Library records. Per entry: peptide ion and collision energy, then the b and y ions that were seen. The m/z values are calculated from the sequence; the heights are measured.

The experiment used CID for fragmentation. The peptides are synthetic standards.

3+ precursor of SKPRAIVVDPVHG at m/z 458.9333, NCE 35
157.097   1 "b3++"
205.113   1 "y4++"
213.098   12 "y2+"
216.134   11 "b2+"
235.148   1 "b4++"
312.161   4 "y6++"
312.167   4 "y3+"
313.187   4 "b3+"
327.208   8 "b6++"
361.695   1 "y7++"
376.742   20 "b7++"
409.219   25 "y4+"
418.237   7 "y8++"
426.277   11 "b8++"
453.756   5 "y9++"
469.288   1 "b4+"
483.790   31 "b9++"
524.246   10 "y5+"
531.806   1 "y10++"
532.317   7 "b10++"
540.325   1 "b5+"
580.333   100 "y11++"
581.851   16 "b11++"
623.315   11 "y6+"
650.380   4 "b12++"
653.409   4 "b6+"
722.383   2 "y7+"
752.478   10 "b7+"
835.467   1 "y8+"
851.546   1 "b8+"
906.504   1 "y9+"
966.573   1 "b9+"
1063.626   1 "b10+"

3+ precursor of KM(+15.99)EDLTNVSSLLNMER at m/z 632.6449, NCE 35
175.119   1 "y1+"
203.094   1 "b3++"
218.105   1 "y3++"
275.126   1 "y4++"
276.138   2 "b2+"
304.162   16 "y2+"
317.149   1 "b5++"
331.668   3 "y5++"
367.673   1 "b6++"
388.210   5 "y6++"
405.180   2 "b3+"
424.695   6 "b7++"
431.726   11 "y7++"
435.202   16 "y3+"
474.229   54 "b8++"
475.242   25 "y8++"
517.745   31 "b9++"
520.207   5 "b4+"
524.776   6 "y9++"
549.245   91 "y4+"
561.261   15 "b10++"
581.798   8 "y10++"
617.803   44 "b11++"
632.322   1 "y11++"
662.329   100 "y5+"
674.345   96 "b12++"
731.366   12 "b13++"
734.339   25 "b6+"
746.377   2 "y13++"
775.413   22 "y6+"
796.887   41 "b14++"
810.898   36 "y14++"
848.382   29 "b7+"
861.408   35 "b15++"
862.445   41 "y7+"
884.416   8 "y15++"
947.450   16 "b8+"
949.477   41 "y8+"
1034.482   3 "b9+"
1048.546   2 "y9+"
1121.514   3 "b10+"
1162.589   1 "y10+"
1234.598   2 "b11+"
1347.682   1 "b12+"
1376.720   1 "y12+"
1592.766   1 "b14+"

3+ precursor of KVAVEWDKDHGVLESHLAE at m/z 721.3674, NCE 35
219.098   6 "y2+"
228.171   2 "b2+"
235.124   3 "y4++"
264.163   1 "b5++"
299.208   5 "b3+"
332.182   6 "y3+"
343.161   3 "y6++"
357.203   1 "b6++"
398.276   6 "b4+"
449.237   3 "y8++"
469.241   6 "y4+"
478.764   4 "b8++"
527.319   16 "b5+"
536.277   9 "b9++"
546.278   24 "y10++"
556.273   35 "y5+"
603.791   12 "y11++"
633.317   33 "b11++"
667.839   74 "y12++"
682.852   56 "b12++"
685.315   28 "y6+"
713.398   36 "b6+"
725.352   2 "y13++"
739.394   12 "b13++"
798.399   28 "y7+"
803.915   39 "b14++"
818.392   27 "y14++"
828.425   25 "b7+"
847.431   27 "b15++"
882.913   16 "y15++"
897.468   12 "y8+"
915.960   100 "b16++"
932.447   31 "y16++"
954.489   28 "y9+"
956.520   19 "b8+"
972.502   46 "b17++"
1008.021   9 "b18++"
1071.547   10 "b9+"
1091.548   6 "y10+"
1206.575   2 "y11+"
1208.606   2 "b10+"
1265.627   1 "b11+"
1334.670   2 "y12+"
1364.696   1 "b12+"
1449.697   1 "y13+"
1477.780   1 "b13+"
1635.776   1 "y14+"

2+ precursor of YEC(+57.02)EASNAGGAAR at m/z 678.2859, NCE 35
246.156   9 "y2+"
293.113   21 "b2+"
317.193   4 "y3+"
374.215   19 "y4+"
431.236   58 "y5+"
452.218   2 "y10++"
453.144   26 "b3+"
502.273   38 "y6+"
532.233   100 "y11++"
582.186   27 "b4+"
596.754   6 "y12++"
616.316   44 "y7+"
653.224   33 "b5+"
703.348   81 "y8+"
740.256   8 "b6+"
774.385   70 "y9+"
854.299   7 "b7+"
903.428   49 "y10+"
925.336   17 "b8+"
982.357   2 "b9+"
1039.379   3 "b10+"
1063.458   55 "y11+"
1110.416   10 "b11+"
1181.453   9 "b12+"
1192.501   2 "y12+"

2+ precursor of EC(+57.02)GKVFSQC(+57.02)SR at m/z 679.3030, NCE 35
262.151   3 "y2+"
290.081   5 "b2+"
319.140   1 "y5++"
347.102   1 "b3+"
361.171   1 "b6++"
422.182   13 "y3+"
475.197   6 "b4+"
506.256   5 "y8++"
534.766   23 "y9++"
548.731   1 "b9++"
550.240   12 "y4+"
574.265   20 "b5+"
592.247   1 "b10++"
614.782   42 "y10++"
637.272   51 "y5+"
721.334   7 "b6+"
784.341   100 "y6+"
808.366   2 "b7+"
883.409   68 "y7+"
936.424   2 "b8+"
1011.504   3 "y8+"
1068.526   15 "y9+"
1183.487   2 "b10+"

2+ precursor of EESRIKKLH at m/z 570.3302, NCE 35
259.092   1 "b2+"
263.179   1 "y4++"
269.161   17 "y2+"
308.158   1 "b5++"
346.124   1 "b3+"
397.256   16 "y3+"
397.772   5 "y6++"
436.253   8 "b7++"
441.288   64 "y7++"
492.795   44 "b8++"
502.226   25 "b4+"
505.809   23 "y8++"
525.351   17 "y4+"
615.310   5 "b5+"
638.435   4 "y5+"
743.405   16 "b6+"
794.536   1 "y6+"
871.500   20 "b7+"
881.568   3 "y7+"
984.584   100 "b8+"
1010.611   1 "y8+"

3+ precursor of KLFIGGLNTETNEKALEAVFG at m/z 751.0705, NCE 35
223.108   3 "y2+"
242.186   1 "b2+"
308.694   1 "b6++"
322.176   1 "y3+"
389.255   1 "b3+"
393.213   1 "y4+"
422.258   1 "b8++"
482.261   1 "y9++"
502.339   1 "b4+"
522.256   1 "y5+"
537.303   1 "b10++"
539.282   1 "y10++"
559.360   1 "b5+"
589.806   1 "y11++"
616.382   1 "b6+"
635.340   1 "y6+"
644.848   8 "b12++"
654.328   1 "y12++"
704.851   1 "y13++"
706.377   1 "y7+"
709.370   1 "b13++"
729.466   1 "b7+"
773.417   1 "b14++"
808.936   1 "b15++"
818.415   1 "y15++"
834.472   1 "y8+"
843.509   1 "b8+"
846.926   1 "y16++"
865.478   5 "b16++"
875.436   1 "y17++"
929.999   8 "b17++"
931.978   1 "y18++"
944.556   1 "b9+"
963.515   1 "y9+"
965.518   19 "b18++"
1005.513   1 "y19++"
1015.052   100 "b19++"
1073.599   1 "b10+"
1077.557   1 "y10+"
1174.647   1 "b11+"
1178.605   1 "y11+"
1288.690   1 "b12+"
1417.732   1 "b13+"

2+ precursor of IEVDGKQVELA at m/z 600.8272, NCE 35
203.139   6 "y2+"
243.134   31 "b2+"
332.182   2 "y3+"
342.202   15 "b3+"
344.205   1 "y6++"
385.706   1 "b7++"
430.230   1 "y8++"
431.250   4 "y4+"
435.240   6 "b8++"
457.229   4 "b4+"
479.764   47 "y9++"
499.761   26 "b9++"
514.251   4 "b5+"
544.285   6 "y10++"
556.303   100 "b10++"
559.309   3 "y5+"
642.346   2 "b6+"
687.404   3 "y6+"
744.425   5 "y7+"
770.404   21 "b7+"
859.452   37 "y8+"
869.473   17 "b8+"
958.520   53 "y9+"
998.515   39 "b9+"
1087.563   2 "y10+"
1111.599   1 "b10+"

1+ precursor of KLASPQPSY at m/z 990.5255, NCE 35
313.223   6 "b3+"
366.166   88 "y3+"
400.255   9 "b4+"
494.225   5 "y4+"
497.308   15 "b5+"
591.277   88 "y5+"
625.367   100 "b6+"
678.309   34 "y6+"
722.420   9 "b7+"
749.346   6 "y7+"
809.452   58 "b8+"
862.430   10 "y8+"